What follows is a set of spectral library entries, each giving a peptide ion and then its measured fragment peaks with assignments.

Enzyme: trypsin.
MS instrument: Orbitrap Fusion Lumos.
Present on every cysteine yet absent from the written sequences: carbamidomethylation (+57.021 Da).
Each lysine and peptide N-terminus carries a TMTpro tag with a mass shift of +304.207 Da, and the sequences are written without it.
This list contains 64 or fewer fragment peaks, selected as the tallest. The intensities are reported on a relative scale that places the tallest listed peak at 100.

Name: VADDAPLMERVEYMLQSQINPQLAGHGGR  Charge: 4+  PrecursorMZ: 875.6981
136.076 = 5 imm. Y / 198.125 = 3 internal-PQ-28 / 216.098 = 11 internal-QS
226.119 = 11 internal-PQ / 226.822 = 58 / 242.149 = 5 internal-LQ
289.163 = 6 y3 / 326.146 = 3 internal-QSQ-18 / 329.182 = 4 internal-LQS
339.203 = 6 internal-PQL / 344.157 = 4 internal-QSQ / 376.288 = 4 a1
398.214 = 3 y8^2 / 404.283 = 11 b1 / 418.299 = 6
426.222 = 7 y4 / 437.234 = 4 / 446.741 = 33 y9^2
451.321 = 7 / 483.242 = 22 y5 / 486.736 = 5
503.762 = 11 y10^2 / 531.384 = 6 / 554.278 = 29 y6
575.777 = 3 / 582.360 = 3 / 590.345 = 11 b3
644.467 = 4 / 667.363 = 34 y7 / 705.372 = 27 b4
751.404 = 6 b11^2 / 759.494 = 6 / 776.410 = 24 b5
778.398 = 5 y8-17 / 795.423 = 9 y8 / 815.925 = 35 b12^2
892.474 = 100 y9 / 897.455 = 51 b13^2 / 939.806 = 5
948.981 = 8 / 949.488 = 10 / 962.977 = 65 b14^2
963.478 = 93 b14^2 iso1 / 989.494 = 5 y10-17 / 1006.021 = 12
1006.517 = 57 y10 / 1017.484 = 14 / 1019.516 = 40 b15^2
1020.020 = 61 b15^2 iso1 / 1083.547 = 18 b16^2 / 1084.049 = 37 b16^2 iso1
1118.557 = 18 b17-17^2 / 1119.596 = 16 y11 / 1127.567 = 21 y20^2
1182.587 = 13 b18-17^2 / 1191.095 = 18 b18^2 / 1247.648 = 8 y12
1248.135 = 5 / 1248.647 = 10 y12 iso1 / 1291.153 = 3
1304.652 = 4 b20^2 / 1305.162 = 21 y23-18^2 / 1334.688 = 9 y13
2981.272 = 10
How sure: 99%

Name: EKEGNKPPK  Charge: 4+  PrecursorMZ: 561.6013
226.816 = 11 / 226.832 = 4 / 230.170 = 1
232.177 = 6 / 233.180 = 9 / 274.690 = 1 y2^2
305.214 = 8 cleaved tag / 323.218 = 3 y3^2 / 388.236 = 3
388.287 = 6 / 434.255 = 4 b1 / 451.319 = 10 y1
461.304 = 1 / 484.288 = 4 / 485.288 = 9
489.301 = 3 b3-18^2 / 498.304 = 3 b3^2 / 524.328 = 5
533.660 = 8 b6^3 / 539.368 = 4 y4^2 / 548.373 = 13 y2
645.425 = 37 y3 / 689.416 = 8 y7^2 / 694.755 = 46
695.088 = 100 / 704.751 = 6 / 706.423 = 5
719.419 = 7 / 719.919 = 14 / 768.448 = 4
799.988 = 3 b6^2 / 816.984 = 1 / 825.509 = 2
826.001 = 2 / 835.459 = 2 / 889.531 = 2
890.032 = 4 / 953.049 = 7 / 961.060 = 33
962.059 = 54 / 966.067 = 10 / 1006.534 = 3
1023.555 = 2 / 1024.562 = 2 / 1089.641 = 1
1166.671 = 2 b5 / 1183.698 = 3 / 1261.686 = 1
1276.703 = 4 / 1278.694 = 7 / 1307.700 = 1
1375.768 = 1 / 1437.837 = 1 / 1438.834 = 5
1489.846 = 1 / 1688.960 = 2 / 1691.951 = 2
1745.969 = 2 / 1759.978 = 6 / 1762.008 = 2
1762.977 = 10 / 1765.969 = 5 / 1766.997 = 4
1791.991 = 3
How sure: 99%